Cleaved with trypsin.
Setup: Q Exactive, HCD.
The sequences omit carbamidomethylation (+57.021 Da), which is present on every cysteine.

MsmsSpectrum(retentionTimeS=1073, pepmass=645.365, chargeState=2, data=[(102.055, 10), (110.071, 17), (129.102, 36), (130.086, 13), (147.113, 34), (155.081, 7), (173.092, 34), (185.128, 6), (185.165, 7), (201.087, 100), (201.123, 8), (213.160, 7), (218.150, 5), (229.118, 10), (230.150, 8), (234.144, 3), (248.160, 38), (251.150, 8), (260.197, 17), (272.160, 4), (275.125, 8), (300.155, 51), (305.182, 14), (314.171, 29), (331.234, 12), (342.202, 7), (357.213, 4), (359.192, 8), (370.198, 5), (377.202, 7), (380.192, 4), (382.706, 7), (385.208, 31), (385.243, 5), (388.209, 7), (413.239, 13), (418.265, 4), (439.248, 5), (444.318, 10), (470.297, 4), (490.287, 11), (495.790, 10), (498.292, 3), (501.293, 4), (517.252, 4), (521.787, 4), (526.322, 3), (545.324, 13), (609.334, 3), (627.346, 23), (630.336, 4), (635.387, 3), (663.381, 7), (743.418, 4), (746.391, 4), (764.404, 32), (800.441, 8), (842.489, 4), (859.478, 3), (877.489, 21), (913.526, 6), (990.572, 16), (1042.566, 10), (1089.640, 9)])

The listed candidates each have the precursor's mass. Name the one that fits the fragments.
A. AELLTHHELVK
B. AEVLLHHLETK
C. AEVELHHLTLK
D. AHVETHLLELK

AEVLLHHLETK, option B. The b and y ion matches total 5 for A, 22 for B, 8 for C and 2 for D.

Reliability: high
Explained peaks: 147.113 (y1 +K) | 248.160 (y2 +T) | 377.202 (y3 +E) | 490.287 (y4 +L) | 627.346 (y5 +H) | 764.404 (y6 +H) | 382.706 (y6++) | 877.489 (y7 +L) | 439.248 (y7++) | 990.572 (y8 +L) | 495.790 (y8++) | 1089.640 (y9 +V) | 545.324 (y9++) | 201.087 (b2 +AE) | 300.155 (b3 +V) | 413.239 (b4 +L) | 526.322 (b5 +L) | 663.381 (b6 +H) | 800.441 (b7 +H) | 913.526 (b8 +L) | 1042.566 (b9 +E) | 521.787 (b9++) | 129.102 (y1-H2O) | 130.086 (y1-NH3) | 230.150 (y2-H2O) | 359.192 (y3-H2O) | 609.334 (y5-H2O) | 746.391 (y6-H2O) | 859.478 (y7-H2O) | 173.092 (a2) | 272.160 (a3) | 385.243 (a4) | 635.387 (a6) | 185.165 (internal-VL-CO) | 201.123 (internal-EV-CO) | 213.160 (internal-VL) | 229.118 (internal-EV) | 251.150 (internal-LH) | 275.125 (internal-HH) | 342.202 (internal-EVL) | 380.192 (internal-HLE) | 388.209 (internal-LHH) | 501.293 (internal-LLHH) | 517.252 (internal-HHLE) | 102.055 (immonium E) | 110.071 (immonium H)